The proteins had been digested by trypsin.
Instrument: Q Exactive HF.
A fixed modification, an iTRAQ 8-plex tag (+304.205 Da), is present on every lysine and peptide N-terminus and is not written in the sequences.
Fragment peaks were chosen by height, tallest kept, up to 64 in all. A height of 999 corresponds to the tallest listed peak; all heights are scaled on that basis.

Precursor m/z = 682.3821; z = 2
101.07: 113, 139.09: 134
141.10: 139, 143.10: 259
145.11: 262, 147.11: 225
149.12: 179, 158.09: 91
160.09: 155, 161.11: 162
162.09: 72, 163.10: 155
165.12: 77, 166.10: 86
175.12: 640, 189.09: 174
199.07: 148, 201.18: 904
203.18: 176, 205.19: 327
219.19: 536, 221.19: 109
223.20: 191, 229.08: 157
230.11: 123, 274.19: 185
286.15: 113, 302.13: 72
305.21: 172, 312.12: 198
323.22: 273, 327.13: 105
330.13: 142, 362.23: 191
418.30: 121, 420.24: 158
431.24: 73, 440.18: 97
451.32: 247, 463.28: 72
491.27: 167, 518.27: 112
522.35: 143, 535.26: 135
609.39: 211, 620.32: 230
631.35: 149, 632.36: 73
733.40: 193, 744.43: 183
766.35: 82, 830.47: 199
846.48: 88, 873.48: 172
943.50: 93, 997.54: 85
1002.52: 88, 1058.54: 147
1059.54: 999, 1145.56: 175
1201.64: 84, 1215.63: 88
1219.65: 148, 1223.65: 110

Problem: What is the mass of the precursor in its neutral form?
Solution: Using (m/z − 1.00728) × 2, the mass is 1362.750 Da.

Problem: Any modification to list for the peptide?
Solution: No, there is none to report.

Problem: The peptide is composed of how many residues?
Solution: Peptide length = 10 residues.

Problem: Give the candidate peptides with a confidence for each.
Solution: GEEILSGAQR 90%

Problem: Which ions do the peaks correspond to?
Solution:
101.07	imm Q
158.09	y1-NH3
175.12	y1
286.15	y2-NH3
305.21	tag ion
362.23	b1
431.24	y4
463.28	a2
491.27	b2
518.27	y5
620.32	b3
631.35	y6
733.40	b4
744.43	y7
846.48	b5
873.48	y8
1002.52	y9